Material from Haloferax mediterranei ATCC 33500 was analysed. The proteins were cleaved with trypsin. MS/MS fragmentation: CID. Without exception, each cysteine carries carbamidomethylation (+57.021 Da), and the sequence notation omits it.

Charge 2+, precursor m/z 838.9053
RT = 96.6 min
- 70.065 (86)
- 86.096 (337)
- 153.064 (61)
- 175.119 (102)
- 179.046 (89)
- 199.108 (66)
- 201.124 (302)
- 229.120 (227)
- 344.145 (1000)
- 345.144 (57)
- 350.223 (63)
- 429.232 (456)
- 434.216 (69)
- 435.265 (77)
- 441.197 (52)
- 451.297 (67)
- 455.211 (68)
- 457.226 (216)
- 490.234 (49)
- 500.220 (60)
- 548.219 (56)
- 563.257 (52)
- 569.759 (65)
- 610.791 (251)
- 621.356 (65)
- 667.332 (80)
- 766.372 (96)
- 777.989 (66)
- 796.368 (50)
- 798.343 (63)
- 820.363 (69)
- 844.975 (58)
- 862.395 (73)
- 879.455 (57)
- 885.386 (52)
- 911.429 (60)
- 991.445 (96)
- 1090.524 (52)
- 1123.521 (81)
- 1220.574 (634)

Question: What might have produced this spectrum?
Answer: LDDLPDEISEDLFR
Estimated confidence: near certain, 99%

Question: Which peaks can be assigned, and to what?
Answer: 70.065 = Imm-P | 86.096 = Imm-L/I | 175.119 = y1 | 201.124 = a2 | 229.120 = b2 | 344.145 = b3 | 429.232 = a4 | 435.265 = y3 | 441.197 = internal DDLP | 455.211 = internal LPDE | 457.226 = b4 | 610.791 = y10^2 | 667.332 = y11^2 | 766.372 = y6 | 798.343 = b7 | 879.455 = y7 | 911.429 = b8 | 1123.521 = y9 | 1220.574 = y10

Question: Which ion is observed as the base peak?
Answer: The peak at m/z 344.145 comes from b3, that is, the first 3 residues (LDD), charge 1+.